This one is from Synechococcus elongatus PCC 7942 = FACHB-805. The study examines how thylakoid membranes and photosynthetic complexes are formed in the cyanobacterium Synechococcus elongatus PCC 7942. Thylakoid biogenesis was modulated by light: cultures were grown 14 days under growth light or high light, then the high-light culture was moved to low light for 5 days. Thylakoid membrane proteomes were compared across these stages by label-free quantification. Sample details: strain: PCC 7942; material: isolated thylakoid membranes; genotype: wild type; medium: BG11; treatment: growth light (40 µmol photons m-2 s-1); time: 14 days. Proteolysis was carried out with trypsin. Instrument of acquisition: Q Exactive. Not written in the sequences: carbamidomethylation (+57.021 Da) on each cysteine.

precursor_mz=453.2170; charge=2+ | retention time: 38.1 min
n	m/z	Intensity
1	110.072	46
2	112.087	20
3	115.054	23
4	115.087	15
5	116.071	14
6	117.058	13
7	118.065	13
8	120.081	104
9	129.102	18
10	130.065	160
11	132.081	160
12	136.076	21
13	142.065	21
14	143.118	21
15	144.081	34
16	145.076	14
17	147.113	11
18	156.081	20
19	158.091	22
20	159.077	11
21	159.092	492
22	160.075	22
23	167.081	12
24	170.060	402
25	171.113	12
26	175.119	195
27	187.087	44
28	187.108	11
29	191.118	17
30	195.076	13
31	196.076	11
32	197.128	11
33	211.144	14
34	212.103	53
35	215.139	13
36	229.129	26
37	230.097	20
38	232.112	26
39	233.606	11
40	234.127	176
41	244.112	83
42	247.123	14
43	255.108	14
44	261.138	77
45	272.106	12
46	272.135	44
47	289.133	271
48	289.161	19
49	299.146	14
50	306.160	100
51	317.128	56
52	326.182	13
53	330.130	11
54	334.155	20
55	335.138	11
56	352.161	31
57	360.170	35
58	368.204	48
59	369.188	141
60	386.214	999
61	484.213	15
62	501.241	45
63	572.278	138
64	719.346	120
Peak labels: y1 = 175.119, y2 = 289.161, y3 = 386.214, y4 = 501.241, y5 = 572.278, y6 = 719.346, b2 = 334.155, y1-NH3 = 158.091, y2-NH3 = 272.135, y3-H2O = 368.204, y3-NH3 = 369.188, y4-NH3 = 484.213, a2 = 306.160, int PN = 212.103, Imm-R-NH3 = 112.087, Imm-F = 120.081, Imm-W = 159.092
Sequence: WFADPNR [confident, 99%]
Modifications: none; Chemical formula: C42H56N12O11; Calculated mass: 904.4192 Da; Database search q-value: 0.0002; Protein's organism: Synechococcus elongatus; Order not shown by the fragments: none